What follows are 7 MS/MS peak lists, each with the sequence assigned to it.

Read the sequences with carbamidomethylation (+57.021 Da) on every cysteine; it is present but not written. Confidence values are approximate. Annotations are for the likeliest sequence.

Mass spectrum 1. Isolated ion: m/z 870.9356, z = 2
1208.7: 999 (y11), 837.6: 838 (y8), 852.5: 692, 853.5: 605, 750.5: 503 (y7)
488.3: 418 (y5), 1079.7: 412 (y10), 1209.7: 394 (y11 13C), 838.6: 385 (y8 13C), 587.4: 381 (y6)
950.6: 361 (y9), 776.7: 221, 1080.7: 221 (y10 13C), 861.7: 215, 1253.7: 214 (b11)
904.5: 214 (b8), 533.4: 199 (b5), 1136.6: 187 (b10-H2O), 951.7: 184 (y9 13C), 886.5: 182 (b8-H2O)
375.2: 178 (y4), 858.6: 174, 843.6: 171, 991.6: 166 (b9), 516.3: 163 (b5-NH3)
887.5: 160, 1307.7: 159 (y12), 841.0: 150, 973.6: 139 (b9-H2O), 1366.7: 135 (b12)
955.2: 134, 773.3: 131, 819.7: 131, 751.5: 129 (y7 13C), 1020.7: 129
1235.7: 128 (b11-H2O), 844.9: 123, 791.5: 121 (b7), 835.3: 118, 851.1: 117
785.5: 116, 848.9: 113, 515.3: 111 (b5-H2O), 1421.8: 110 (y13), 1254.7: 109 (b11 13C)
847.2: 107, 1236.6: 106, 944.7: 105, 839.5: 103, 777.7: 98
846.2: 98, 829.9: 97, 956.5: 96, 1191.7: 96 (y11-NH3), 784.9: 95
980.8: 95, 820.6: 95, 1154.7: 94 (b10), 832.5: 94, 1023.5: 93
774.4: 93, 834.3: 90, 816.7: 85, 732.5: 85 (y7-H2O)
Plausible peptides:
- ATFNVEELSYVLNGGK, probability 99%
Formula: C78H121N19O26; Precursor neutral mass: 1739.857 Da

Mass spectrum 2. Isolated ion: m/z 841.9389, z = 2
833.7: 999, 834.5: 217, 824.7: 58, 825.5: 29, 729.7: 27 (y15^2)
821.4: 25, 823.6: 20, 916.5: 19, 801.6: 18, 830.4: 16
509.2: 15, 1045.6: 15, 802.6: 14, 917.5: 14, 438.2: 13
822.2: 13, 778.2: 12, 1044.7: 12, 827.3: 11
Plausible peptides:
- QPTGAALKDEAAVNAAR, probability 90%
Formula: C70H119N23O25; Precursor neutral mass: 1681.863 Da

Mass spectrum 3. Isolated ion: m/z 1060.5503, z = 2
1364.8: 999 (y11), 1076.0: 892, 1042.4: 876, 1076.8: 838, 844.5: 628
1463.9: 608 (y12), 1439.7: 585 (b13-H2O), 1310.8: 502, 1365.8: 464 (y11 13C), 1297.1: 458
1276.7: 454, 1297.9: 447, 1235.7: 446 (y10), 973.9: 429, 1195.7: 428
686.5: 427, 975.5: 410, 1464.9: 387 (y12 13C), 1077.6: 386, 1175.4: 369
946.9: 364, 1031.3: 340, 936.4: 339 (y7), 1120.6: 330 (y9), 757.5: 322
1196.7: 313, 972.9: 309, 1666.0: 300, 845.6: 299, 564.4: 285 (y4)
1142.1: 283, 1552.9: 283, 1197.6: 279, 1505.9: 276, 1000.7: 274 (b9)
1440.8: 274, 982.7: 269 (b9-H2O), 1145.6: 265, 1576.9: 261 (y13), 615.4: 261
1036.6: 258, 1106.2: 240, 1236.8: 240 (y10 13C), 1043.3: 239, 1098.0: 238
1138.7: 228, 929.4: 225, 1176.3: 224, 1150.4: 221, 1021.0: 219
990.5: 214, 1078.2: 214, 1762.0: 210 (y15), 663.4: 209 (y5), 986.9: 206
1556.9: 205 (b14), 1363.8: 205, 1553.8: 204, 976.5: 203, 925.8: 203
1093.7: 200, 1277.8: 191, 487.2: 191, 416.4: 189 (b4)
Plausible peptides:
- KTEGQIVEDALCLVFLER, probability 99%
Formula: C93H154N24O30S; Precursor neutral mass: 2119.086 Da

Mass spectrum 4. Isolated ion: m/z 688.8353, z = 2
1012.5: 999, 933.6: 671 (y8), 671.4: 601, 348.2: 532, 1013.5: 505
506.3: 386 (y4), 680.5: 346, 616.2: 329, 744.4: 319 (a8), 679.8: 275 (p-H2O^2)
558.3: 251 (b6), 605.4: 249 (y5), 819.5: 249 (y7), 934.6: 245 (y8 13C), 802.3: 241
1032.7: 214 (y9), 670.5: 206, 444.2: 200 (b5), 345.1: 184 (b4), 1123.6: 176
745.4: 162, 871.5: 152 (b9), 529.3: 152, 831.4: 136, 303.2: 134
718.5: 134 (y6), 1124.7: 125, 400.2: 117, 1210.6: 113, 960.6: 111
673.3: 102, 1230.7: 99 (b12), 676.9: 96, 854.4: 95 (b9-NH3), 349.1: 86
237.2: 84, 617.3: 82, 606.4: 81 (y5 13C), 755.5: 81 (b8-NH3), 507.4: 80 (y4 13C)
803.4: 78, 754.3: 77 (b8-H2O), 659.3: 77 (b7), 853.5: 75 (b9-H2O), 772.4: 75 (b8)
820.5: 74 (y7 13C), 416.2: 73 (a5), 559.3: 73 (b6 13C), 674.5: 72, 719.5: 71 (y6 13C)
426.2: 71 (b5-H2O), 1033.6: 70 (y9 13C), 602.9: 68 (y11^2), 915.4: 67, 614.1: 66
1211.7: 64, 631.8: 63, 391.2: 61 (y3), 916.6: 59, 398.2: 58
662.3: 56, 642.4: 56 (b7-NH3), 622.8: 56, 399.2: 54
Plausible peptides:
- DGGDVNTLVDMLK, probability 99%
Formula: C57H97N15O22S; Precursor neutral mass: 1375.656 Da

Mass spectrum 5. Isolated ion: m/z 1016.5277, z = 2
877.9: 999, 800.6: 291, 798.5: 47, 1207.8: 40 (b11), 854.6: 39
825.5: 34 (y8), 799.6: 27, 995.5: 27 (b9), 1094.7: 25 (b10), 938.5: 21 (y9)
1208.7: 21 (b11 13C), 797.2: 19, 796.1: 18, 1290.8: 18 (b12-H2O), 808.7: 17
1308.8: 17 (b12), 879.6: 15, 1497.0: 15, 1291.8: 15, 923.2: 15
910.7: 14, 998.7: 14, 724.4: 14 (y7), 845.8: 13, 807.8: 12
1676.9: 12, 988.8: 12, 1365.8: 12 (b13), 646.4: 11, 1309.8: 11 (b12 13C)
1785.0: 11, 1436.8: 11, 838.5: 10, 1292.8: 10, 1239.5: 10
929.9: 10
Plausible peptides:
- VLLQAGRQEVITGMCGATK, probability 90%
Formula: C85H150N26O27S2; Precursor neutral mass: 2031.041 Da

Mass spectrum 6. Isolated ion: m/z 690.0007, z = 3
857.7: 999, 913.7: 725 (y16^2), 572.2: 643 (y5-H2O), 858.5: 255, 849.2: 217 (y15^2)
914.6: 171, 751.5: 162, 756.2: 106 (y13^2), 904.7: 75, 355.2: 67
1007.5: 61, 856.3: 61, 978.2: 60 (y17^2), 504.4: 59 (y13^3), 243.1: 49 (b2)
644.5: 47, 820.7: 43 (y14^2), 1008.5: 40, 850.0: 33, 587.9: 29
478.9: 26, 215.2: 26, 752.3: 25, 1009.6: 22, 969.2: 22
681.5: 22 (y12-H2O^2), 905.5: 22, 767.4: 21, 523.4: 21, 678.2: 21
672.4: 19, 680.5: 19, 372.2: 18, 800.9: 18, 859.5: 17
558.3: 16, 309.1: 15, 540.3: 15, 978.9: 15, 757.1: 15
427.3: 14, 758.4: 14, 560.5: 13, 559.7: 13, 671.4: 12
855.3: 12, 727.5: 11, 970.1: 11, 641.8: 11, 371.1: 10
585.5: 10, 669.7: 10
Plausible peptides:
- LEEGEMPLNTYSNKAPFK, probability 90%
Formula: C92H142N22O30S; Precursor neutral mass: 2066.980 Da

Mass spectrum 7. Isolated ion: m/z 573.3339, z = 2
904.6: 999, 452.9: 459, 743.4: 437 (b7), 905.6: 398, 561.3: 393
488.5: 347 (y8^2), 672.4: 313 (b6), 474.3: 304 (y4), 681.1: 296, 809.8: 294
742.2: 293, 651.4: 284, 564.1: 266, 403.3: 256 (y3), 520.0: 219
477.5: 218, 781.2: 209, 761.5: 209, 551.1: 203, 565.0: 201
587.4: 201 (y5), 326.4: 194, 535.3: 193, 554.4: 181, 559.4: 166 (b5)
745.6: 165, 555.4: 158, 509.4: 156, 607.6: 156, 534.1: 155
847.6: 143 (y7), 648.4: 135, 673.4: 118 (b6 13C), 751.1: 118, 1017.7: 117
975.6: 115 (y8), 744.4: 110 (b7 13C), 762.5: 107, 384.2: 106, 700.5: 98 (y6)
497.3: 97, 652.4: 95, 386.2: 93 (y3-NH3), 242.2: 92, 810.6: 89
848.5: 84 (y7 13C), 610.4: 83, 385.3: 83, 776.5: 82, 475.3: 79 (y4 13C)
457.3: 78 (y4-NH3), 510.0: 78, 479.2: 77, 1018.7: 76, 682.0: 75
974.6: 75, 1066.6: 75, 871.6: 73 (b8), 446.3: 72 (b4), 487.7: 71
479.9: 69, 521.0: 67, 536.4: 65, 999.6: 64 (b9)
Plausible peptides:
- AVQFLLAQQK, probability 99%
Formula: C53H88N14O14; Precursor neutral mass: 1144.653 Da

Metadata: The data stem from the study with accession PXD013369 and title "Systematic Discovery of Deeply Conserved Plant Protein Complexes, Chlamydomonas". Taxon: Chlamydomonas reinhardtii. The proteins underwent trypsin digestion. MS2 resolution: low (0.5 m/z tolerance).